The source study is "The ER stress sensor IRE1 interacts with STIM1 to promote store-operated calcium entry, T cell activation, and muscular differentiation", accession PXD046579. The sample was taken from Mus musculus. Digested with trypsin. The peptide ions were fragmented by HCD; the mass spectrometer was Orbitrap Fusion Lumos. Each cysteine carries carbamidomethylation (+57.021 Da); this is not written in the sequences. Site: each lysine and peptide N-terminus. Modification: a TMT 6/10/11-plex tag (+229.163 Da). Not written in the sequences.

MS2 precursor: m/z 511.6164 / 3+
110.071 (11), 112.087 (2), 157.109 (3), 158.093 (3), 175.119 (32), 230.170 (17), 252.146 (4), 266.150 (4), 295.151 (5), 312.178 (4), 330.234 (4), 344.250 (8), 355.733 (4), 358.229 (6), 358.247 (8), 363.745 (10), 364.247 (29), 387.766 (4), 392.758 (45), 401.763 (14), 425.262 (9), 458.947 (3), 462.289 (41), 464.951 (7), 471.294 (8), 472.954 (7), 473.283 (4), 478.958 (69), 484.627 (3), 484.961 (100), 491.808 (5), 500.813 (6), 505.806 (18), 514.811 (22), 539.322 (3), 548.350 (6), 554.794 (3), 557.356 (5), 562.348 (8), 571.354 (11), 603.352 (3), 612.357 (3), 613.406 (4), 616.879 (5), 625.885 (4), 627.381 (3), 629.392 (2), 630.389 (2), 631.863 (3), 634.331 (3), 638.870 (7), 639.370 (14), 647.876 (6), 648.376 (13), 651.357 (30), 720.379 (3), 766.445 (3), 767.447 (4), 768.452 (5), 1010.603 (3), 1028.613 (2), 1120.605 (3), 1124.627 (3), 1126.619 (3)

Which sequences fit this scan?
QKS(ph)PEIHR, very strong

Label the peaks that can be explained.
imm(H) = 110.071, imm(R-NH3) = 112.087, y1-H2O = 157.109, y1-NH3 = 158.093, y1 = 175.119, whole tag = 230.170, y2-NH3 = 295.151, y2 = 312.178, a1 = 330.234, b1 = 358.229, b2²⁺ = 358.247, b3-H3PO4²⁺ = 392.758, y3 = 425.262, precursor-H3PO4³⁺ = 478.958, b5-H3PO4²⁺ = 505.806, y7-H3PO4²⁺ = 539.322, b5²⁺ = 554.794, b6-H3PO4²⁺ = 562.348, y5-NH3 = 634.331, y5 = 651.357, y6-H3PO4 = 720.379, b5-H3PO4 = 1010.603

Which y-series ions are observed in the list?
y1, y2, y3 and y5.